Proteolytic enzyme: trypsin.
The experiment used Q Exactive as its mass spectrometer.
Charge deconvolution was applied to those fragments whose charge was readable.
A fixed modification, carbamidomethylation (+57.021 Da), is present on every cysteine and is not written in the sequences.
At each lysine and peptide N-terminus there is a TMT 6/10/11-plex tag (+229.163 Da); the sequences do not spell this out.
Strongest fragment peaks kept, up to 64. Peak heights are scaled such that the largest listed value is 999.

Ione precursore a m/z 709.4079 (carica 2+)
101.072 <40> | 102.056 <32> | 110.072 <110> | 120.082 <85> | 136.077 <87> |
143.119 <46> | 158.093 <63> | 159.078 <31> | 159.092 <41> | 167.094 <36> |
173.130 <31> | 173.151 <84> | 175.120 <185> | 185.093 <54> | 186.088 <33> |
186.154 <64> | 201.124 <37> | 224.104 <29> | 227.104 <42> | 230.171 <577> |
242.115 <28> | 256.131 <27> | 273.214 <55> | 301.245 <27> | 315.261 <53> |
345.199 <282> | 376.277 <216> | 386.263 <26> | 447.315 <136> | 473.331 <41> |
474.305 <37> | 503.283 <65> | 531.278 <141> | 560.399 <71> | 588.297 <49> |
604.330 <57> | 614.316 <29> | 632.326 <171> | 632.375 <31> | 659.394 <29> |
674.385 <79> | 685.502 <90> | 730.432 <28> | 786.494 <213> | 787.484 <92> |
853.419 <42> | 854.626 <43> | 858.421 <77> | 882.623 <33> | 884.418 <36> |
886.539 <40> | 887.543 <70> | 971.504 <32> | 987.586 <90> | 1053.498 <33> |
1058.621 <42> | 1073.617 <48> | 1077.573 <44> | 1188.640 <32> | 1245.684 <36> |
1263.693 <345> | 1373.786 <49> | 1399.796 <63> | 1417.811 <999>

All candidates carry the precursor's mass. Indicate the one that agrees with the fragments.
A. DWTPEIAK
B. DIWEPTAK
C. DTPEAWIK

Choice A (DWTPEIAK).

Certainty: secure
What each peak is:
immonium E: 102.056
immonium W: 159.092
cleaved tag: 230.171
b1: 345.199
y1: 376.277
y2: 447.315
a2: 503.283
b2: 531.278
y3: 560.399
a3: 604.330
b3-H2O: 614.316
b3: 632.326
y5: 786.494
b5: 858.421
y6: 887.543
b6: 971.504
y7: 1073.617
prec: 1417.811